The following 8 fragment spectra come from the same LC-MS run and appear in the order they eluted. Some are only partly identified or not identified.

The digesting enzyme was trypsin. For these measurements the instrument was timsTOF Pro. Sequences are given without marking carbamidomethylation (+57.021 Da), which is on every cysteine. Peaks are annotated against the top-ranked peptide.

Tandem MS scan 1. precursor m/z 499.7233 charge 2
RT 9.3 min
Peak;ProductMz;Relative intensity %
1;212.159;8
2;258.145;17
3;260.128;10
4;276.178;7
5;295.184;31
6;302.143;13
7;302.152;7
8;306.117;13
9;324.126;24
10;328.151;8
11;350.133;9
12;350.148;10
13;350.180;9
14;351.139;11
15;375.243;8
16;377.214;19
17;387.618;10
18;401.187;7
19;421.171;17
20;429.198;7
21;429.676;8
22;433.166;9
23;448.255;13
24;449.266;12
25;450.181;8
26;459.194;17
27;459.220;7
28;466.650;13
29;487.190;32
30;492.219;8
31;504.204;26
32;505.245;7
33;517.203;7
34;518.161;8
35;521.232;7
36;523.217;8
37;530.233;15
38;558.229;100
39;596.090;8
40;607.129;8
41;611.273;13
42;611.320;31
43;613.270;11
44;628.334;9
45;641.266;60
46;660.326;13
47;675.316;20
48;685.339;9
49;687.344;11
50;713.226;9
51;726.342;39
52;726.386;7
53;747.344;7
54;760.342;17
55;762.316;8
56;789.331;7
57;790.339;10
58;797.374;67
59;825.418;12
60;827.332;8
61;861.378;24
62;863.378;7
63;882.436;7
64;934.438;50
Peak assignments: 306.117 (b3-H2O), 324.126 (b3), 350.133 (internal ADY), 377.214 (y3-CH4SO), 421.171 (internal ADYA), 448.255 (y4-CH4SO), 459.194 (a4), 487.190 (b4), 530.233 (a5), 558.229 (b5), 611.320 (y5-CH4SO), 641.266 (b6-CH4SO), 675.316 (y5), 726.342 (y6-CH4SO), 790.339 (y6), 797.374 (y7-CH4SO), 861.378 (y7)
Peptide call: HADYAM(ox)FK (confidence 99%)
Cleavages seen: 5 of 7
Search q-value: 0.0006
Order not fixed by the main ion series: M6-K8

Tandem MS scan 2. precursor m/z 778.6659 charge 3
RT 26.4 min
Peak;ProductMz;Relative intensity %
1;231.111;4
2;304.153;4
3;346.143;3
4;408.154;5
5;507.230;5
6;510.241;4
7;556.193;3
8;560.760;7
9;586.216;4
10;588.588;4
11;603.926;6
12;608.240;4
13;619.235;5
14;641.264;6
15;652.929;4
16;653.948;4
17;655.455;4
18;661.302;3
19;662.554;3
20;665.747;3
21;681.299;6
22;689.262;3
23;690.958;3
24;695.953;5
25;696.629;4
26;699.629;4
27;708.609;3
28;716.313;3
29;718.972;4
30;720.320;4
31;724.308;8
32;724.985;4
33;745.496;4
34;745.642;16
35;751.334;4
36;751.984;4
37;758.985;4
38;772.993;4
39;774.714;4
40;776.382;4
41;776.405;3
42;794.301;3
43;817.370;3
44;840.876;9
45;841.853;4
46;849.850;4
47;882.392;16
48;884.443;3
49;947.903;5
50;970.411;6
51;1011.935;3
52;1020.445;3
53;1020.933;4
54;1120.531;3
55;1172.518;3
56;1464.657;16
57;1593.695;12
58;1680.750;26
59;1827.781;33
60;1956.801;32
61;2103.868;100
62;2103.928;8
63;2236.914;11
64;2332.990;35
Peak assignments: 507.230 (b4), 510.241 (y8^2+), 560.760 (y9^2+), 724.308 (y13-NH3^2+), 745.642 (y19^3+), 772.993 (prec-NH3^3+), 776.382 (y6), 840.876 (y15^2+), 970.411 (y17-NH3^2+), 1120.531 (y9), 1464.657 (y13), 1593.695 (y14), 1680.750 (y15), 1827.781 (y16), 1956.801 (y17), 2103.868 (y18)
Peptide call: VMFEM(ox)SESGAETQDKTQDER (confidence 85%) or other (confidence 15%)
Cleavages seen: 10 of 19
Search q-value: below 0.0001
Order not fixed by the main ion series: S8-E11, Q13-D14, K15-R20

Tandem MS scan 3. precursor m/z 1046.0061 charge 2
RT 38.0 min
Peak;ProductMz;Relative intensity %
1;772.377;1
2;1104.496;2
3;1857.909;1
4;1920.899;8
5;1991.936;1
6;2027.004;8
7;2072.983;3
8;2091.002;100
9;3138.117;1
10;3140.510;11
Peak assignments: 772.377 (y8), 1104.496 (y11), 1920.899 (y18), 1991.936 (y19), 2091.002 (prec)
Peptide call: VAPLSEDFKGQM(ox)GPAAEEAK (confidence 60%) or other (confidence 40%)

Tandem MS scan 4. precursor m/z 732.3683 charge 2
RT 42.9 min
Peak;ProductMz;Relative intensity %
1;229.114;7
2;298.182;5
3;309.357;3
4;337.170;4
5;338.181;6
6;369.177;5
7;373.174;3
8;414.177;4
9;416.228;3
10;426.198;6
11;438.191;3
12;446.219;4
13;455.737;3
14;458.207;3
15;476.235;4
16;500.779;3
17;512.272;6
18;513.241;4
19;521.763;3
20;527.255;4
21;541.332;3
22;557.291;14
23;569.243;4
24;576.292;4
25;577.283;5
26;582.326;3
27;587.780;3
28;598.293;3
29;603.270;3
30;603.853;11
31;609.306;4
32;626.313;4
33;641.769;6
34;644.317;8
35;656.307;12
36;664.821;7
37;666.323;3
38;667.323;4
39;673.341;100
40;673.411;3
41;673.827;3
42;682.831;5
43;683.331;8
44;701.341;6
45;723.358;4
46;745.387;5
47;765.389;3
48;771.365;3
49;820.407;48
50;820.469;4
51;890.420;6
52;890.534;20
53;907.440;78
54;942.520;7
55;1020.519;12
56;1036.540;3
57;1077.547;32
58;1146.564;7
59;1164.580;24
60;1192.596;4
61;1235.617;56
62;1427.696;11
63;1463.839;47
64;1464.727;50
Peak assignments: 229.114 (b2), 338.181 (y2), 369.177 (b4-H2O), 426.198 (b5-H2O), 458.207 (y3-NH3), 557.291 (b6), 576.292 (y4), 609.306 (y11-H2O^2+), 626.313 (b7-H2O), 644.317 (b7), 656.307 (y5-NH3), 673.341 (y5), 673.827 (y12-H2O^2+), 682.831 (y12^2+), 683.331 (y12^2+ M+1), 723.358 (prec-H2O^2+), 820.407 (y6), 890.420 (y7-NH3), 907.440 (y7), 1020.519 (y8), 1077.547 (y9), 1146.564 (y10-H2O), 1164.580 (y10), 1235.617 (y11)
Peptide call: VEASGLSFPTHYR (confidence 99%)
Cleavages seen: 10 of 12
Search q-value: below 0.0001
Protein: Zona pellucida sperm-binding protein 4 (A0A673XM29)
Order not fixed by the main ion series: T10-H11, Y12-R13

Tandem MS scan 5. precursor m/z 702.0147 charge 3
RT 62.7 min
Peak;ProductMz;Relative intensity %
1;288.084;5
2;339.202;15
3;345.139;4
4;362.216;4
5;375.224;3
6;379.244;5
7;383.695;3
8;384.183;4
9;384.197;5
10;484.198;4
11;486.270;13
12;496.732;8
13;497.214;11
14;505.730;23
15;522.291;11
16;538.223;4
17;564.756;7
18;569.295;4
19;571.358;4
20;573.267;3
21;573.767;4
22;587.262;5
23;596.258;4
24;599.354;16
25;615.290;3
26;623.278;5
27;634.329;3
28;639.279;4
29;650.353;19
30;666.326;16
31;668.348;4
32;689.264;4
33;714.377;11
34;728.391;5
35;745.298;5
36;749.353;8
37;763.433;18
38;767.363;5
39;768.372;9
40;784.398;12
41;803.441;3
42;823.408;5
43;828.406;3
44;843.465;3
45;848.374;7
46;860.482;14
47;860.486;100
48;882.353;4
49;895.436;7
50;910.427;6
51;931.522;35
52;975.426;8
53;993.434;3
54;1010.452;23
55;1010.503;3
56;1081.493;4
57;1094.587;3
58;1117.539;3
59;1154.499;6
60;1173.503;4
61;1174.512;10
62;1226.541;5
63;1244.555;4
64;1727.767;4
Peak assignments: 288.084 (internal GDD), 339.202 (internal PLQ), 345.139 (internal DTQ), 362.216 (b3-NH3), 375.224 (y3), 379.244 (b3), 384.183 (b7^2+), 486.270 (internal PLQF), 497.214 (b9-NH3^2+), 505.730 (b9^2+), 522.291 (y4), 587.262 (b10^2+), 599.354 (internal PLQFL), 650.353 (y5), 666.326 (b6), 714.377 (internal PLQFLD), 749.353 (b7-H2O), 763.433 (y6), 767.363 (b7), 768.372 (y13-H2O^2+), 843.465 (y7-NH3), 860.486 (y7), 895.436 (b8), 931.522 (y8), 993.434 (b9-NH3), 1010.452 (b9), 1094.587 (y9), 1173.503 (b10), 1226.541 (b11-H2O), 1244.555 (b11)
Peptide call: KHLGDDTQDYAPLQFLDK (confidence 99%)
Cleavages seen: 11 of 17
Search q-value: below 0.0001
Order not fixed by the main ion series: K1-L3, G4-D6, L16-K18

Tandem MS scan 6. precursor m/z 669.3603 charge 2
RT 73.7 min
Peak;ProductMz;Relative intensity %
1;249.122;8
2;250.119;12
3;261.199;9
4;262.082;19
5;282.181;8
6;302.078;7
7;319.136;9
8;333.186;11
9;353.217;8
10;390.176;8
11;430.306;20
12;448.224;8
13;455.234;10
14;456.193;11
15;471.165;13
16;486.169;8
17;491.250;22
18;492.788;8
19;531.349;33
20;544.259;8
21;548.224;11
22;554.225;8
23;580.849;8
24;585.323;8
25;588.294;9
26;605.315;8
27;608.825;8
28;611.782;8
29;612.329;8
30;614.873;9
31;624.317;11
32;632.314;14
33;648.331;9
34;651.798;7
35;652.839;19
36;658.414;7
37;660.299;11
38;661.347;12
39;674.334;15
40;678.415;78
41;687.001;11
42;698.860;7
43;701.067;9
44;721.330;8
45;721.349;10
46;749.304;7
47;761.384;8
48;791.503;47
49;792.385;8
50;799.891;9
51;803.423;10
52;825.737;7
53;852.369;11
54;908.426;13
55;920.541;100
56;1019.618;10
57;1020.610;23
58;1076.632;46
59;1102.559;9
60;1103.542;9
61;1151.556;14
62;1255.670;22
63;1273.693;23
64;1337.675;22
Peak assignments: 249.122 (internal FT), 262.082 (b2), 302.078 (b3-NH3), 430.306 (y4), 491.250 (internal EIFT), 531.349 (y5), 612.329 (y11^2+), 660.299 (b6), 678.415 (y6), 791.503 (y7), 908.426 (b8), 920.541 (y8), 1019.618 (y9), 1076.632 (y10)
Peptide call: NM(ox)GVEIFTLGIK (confidence 99%)
Cleavages seen: 8 of 11
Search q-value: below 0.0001
Order not fixed by the main ion series: L9-K12

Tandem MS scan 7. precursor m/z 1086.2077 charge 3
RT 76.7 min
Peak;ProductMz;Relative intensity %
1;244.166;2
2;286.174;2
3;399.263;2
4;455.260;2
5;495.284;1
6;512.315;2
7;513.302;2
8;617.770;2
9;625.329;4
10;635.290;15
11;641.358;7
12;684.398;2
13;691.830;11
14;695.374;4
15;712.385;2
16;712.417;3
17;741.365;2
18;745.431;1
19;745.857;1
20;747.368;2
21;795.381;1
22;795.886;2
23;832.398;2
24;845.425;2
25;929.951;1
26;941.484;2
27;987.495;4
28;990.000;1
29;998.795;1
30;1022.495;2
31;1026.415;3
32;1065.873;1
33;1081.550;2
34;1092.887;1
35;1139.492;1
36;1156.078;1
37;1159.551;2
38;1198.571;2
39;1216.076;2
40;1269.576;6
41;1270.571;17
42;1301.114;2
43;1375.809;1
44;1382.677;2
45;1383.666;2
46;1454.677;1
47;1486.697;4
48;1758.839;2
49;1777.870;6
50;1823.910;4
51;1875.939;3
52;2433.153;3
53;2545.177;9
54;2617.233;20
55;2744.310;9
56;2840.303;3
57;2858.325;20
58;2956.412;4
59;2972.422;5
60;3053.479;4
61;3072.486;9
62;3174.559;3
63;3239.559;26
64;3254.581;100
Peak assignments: 244.166 (y2), 286.174 (b3), 399.263 (b4), 455.260 (internal VLNQ), 495.284 (b5-H2O), 513.302 (b5), 635.290 (y11^2+), 641.358 (b6), 684.398 (a7), 691.830 (y12^2+), 695.374 (b7-NH3), 712.385 (b7), 741.365 (y13^2+), 1198.571 (b11-NH3), 1216.076 (y21^2+), 1269.576 (y11), 1382.677 (y12), 1383.666 (b25-NH3^2+), 1758.839 (b16-NH3), 1823.910 (y16), 2545.177 (y22), 2744.310 (y24), 2840.303 (y25-H2O), 2858.325 (y25), 3053.479 (y27-NH3)
Peptide call: SVVLNQANNFQAM(ox)TQLVIPEGEHFVDDPK (confidence 90%)
Cleavages seen: 11 of 28
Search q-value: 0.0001
Protein: Complement C3 (LOC115177199, A0A674DTC4)
Order not fixed by the main ion series: S1-V3, N9-M13, T14-L16, P19-D27, P28-K29

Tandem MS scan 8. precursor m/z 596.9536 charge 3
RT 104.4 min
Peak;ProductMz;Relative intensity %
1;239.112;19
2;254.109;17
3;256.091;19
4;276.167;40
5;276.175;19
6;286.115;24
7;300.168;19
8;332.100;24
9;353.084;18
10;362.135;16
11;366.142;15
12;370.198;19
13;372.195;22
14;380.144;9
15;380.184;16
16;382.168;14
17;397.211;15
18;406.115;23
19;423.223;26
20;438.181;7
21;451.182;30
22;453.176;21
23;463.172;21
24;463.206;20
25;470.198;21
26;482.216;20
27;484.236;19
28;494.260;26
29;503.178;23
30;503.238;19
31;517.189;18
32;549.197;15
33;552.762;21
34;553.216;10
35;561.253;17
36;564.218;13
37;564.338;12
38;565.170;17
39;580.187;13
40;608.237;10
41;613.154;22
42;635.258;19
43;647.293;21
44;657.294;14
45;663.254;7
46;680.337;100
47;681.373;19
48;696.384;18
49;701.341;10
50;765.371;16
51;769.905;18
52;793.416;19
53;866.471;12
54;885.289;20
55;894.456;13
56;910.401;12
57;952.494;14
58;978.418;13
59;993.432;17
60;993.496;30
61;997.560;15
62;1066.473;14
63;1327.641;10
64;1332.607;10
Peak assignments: 276.167 (y2-H2O), 380.144 (internal SYE), 397.211 (y6^2+), 423.223 (y3), 451.182 (internal ASYE), 453.176 (b4), 494.260 (y4), 564.218 (b5-H2O), 680.337 (y5), 793.416 (y6), 978.418 (b9-H2O), 993.496 (y8)
Peptide call: MASYETIEAIWAEFK (confidence 90%)
Cleavages seen: 6 of 14
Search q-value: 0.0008
Protein: Vitellogenin (LOC115192166, A0A674F724)
Order not fixed by the main ion series: M1-Y4, E5-I7, E8-A9, E13-K15